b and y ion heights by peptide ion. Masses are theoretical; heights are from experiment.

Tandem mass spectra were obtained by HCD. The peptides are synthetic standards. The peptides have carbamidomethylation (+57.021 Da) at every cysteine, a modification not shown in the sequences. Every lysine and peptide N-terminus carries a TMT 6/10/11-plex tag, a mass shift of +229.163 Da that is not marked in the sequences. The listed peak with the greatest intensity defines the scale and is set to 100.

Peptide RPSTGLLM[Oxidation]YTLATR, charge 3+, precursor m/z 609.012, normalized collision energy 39
954.593 / 11 <b7>
871.434 / 12 <y7>
841.509 / 34 <b6>
728.425 / 20 <b5>
724.399 / 90 <y6>
683.374 / 18 <b10^2>
632.850 / 11 <b9^2>
561.336 / 76 <y5>
551.318 / 35 <b8^2>
477.800 / 94 <b7^2>
460.288 / 60 <y4>
421.258 / 78 <b6^2>
386.271 / 13 <b1>
364.716 / 41 <b5^2>
347.204 / 40 <y3>
336.206 / 6 <b4^2>
285.682 / 5 <b3^2>
276.167 / 13 <y2>
193.639 / 10 <b1^2>
175.119 / 100 <y1>

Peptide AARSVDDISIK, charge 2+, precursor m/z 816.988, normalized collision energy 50
944.500 / 46 <b7>
829.473 / 44 <b6>
804.503 / 3 <y5>
714.446 / 10 <b5>
689.476 / 9 <y4>
615.378 / 9 <b4>
576.392 / 9 <y3>
528.346 / 22 <b3>
489.360 / 12 <y2>
472.754 / 8 <b7^2>
415.240 / 5 <b6^2>
376.276 / 54 <y1>
372.244 / 45 <b2>
301.207 / 100 <b1>

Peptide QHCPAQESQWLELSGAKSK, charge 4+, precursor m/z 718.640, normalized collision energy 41
1295.600 / 5 <b9>
1277.783 / 8 <y8>
1080.509 / 8 <b7>
1035.656 / 20 <y6>
951.467 / 9 <b6>
948.624 / 18 <y5>
896.522 / 6 <y12^2>
891.603 / 6 <y4>
823.408 / 37 <b5>
820.566 / 5 <y3>
788.977 / 37 <y10^2>
695.937 / 75 <y9^2>
655.318 / 100 <b3>
648.304 / 14 <b9^2>
639.395 / 84 <y8^2>
584.274 / 23 <b8^2>
574.874 / 60 <y7^2>
540.758 / 41 <b7^2>
518.332 / 71 <y6^2>
495.288 / 87 <b2>
476.237 / 53 <b6^2>
474.816 / 31 <y5^2>
463.308 / 27 <y2>
446.305 / 5 <y4^2>
412.208 / 62 <b5^2>
410.786 / 8 <y3^2>
376.689 / 14 <b4^2>
376.276 / 25 <y1>
358.229 / 52 <b1>
328.163 / 77 <b3^2>
248.147 / 8 <b2^2>

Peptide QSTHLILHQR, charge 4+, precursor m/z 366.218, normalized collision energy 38
779.489 / 10 <y6>
683.367 / 16 <b4>
553.320 / 67 <y4>
440.236 / 72 <y3>
398.729 / 29 <b5^2>
342.187 / 29 <b4^2>
303.178 / 100 <y2>
277.164 / 17 <y4^2>
220.622 / 41 <y3^2>
175.119 / 82 <y1>

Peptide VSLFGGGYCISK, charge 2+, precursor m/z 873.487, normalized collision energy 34
1417.735 / 45 <y11>
1370.698 / 9 <b11>
1330.703 / 14 <y10>
1283.666 / 11 <b10>
1217.619 / 47 <y9>
1170.582 / 22 <b9>
1070.550 / 60 <y8>
1013.529 / 20 <y7>
1010.551 / 15 <b8>
956.507 / 15 <y6>
899.486 / 17 <y5>
847.488 / 20 <b7>
790.466 / 10 <b6>
736.422 / 27 <y4>
733.445 / 20 <b5>
676.423 / 60 <b4>
576.392 / 20 <y3>
529.355 / 77 <b3>
463.308 / 75 <y2>
416.271 / 74 <b2>
376.276 / 48 <y1>
329.239 / 100 <b1>

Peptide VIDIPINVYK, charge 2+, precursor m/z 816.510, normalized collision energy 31
1303.782 / 4 <y9>
1256.745 / 2 <b9>
1190.698 / 6 <y8>
1093.682 / 4 <b8>
1075.671 / 15 <y7>
994.613 / 3 <b7>
962.587 / 48 <y6>
880.570 / 3 <b6>
865.534 / 3 <y5>
767.486 / 3 <b5>
752.450 / 10 <y4>
670.434 / 70 <b4>
638.407 / 7 <y3>
557.350 / 100 <b3>
539.339 / 27 <y2>
538.339 / 1 <y7^2>
481.797 / 2 <y6^2>
442.323 / 29 <b2>
376.276 / 33 <y1>
329.239 / 38 <b1>

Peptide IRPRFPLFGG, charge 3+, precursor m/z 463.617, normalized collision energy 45
996.630 / 7 <b6>
890.488 / 12 <y8>
752.509 / 2 <b4>
596.408 / 14 <b3>
555.361 / 17 <b7^2>
498.819 / 60 <b6^2>
450.292 / 10 <b5^2>
376.758 / 93 <b4^2>
343.254 / 33 <b1>
298.708 / 5 <b3^2>
280.129 / 19 <y3>
250.181 / 43 <b2^2>
133.061 / 100 <y2>

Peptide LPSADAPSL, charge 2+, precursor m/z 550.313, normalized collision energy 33
968.525 / 3 <b8>
784.440 / 100 <b6>
713.403 / 90 <b5>
598.376 / 7 <b4>
527.339 / 5 <b3>
387.224 / 4 <y4>
343.254 / 26 <b1>
316.187 / 70 <y3>
219.134 / 12 <y2>
132.102 / 2 <y1>

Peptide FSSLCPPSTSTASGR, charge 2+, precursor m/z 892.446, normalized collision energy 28
1609.773 / 1 <b14>
1465.719 / 2 <b12>
1407.653 / 14 <y14>
1394.682 / 2 <b11>
1320.621 / 7 <y13>
1293.635 / 1 <b10>
1233.589 / 8 <y12>
1206.603 / 3 <b9>
1120.505 / 22 <y11>
1105.555 / 3 <b8>
960.474 / 85 <y10>
921.470 / 2 <b6>
863.422 / 14 <y9>
824.417 / 100 <b5>
766.369 / 2 <y8>
679.337 / 4 <y7>
664.387 / 39 <b4>
578.289 / 6 <y6>
560.756 / 1 <y11^2>
551.303 / 28 <b3>
491.257 / 3 <y5>
480.741 / 4 <y10^2>
464.271 / 22 <b2>
390.210 / 6 <y4>
377.239 / 44 <b1>
319.172 / 5 <y3>
232.140 / 3 <y2>
175.119 / 10 <y1>

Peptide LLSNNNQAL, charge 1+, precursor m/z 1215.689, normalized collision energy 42
885.499 / 8 <b6>
771.456 / 9 <b5>
657.413 / 13 <b4>
543.370 / 19 <b3>
456.338 / 37 <b2>
343.254 / 100 <b1>
132.102 / 1 <y1>

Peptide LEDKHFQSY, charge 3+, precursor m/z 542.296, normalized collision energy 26
722.403 / 3 <b8^2>
681.299 / 2 <y5>
678.887 / 21 <b7^2>
614.858 / 61 <b6^2>
587.324 / 16 <b3>
544.240 / 3 <y4>
541.324 / 100 <b5^2>
519.782 / 7 <y6^2>
472.794 / 20 <b4^2>
472.297 / 4 <b2>
397.172 / 6 <y3>
269.113 / 8 <y2>
182.081 / 8 <y1>

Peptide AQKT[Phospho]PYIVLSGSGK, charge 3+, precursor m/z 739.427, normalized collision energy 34
1249.735 / 49 <y10>
989.619 / 19 <y8>
876.535 / 54 <y7>
820.465 / 3 <b10^2>
777.467 / 79 <y6>
776.949 / 7 <b9^2>
720.407 / 29 <b8^2>
670.873 / 38 <b7^2>
664.383 / 100 <y5>
625.371 / 3 <y10^2>
614.331 / 30 <b6^2>
577.351 / 58 <y4>
520.329 / 21 <y3>
484.273 / 20 <b4^2>
433.297 / 22 <y2>
429.266 / 10 <b2>
393.766 / 17 <b3^2>
376.276 / 50 <y1>
301.207 / 14 <b1>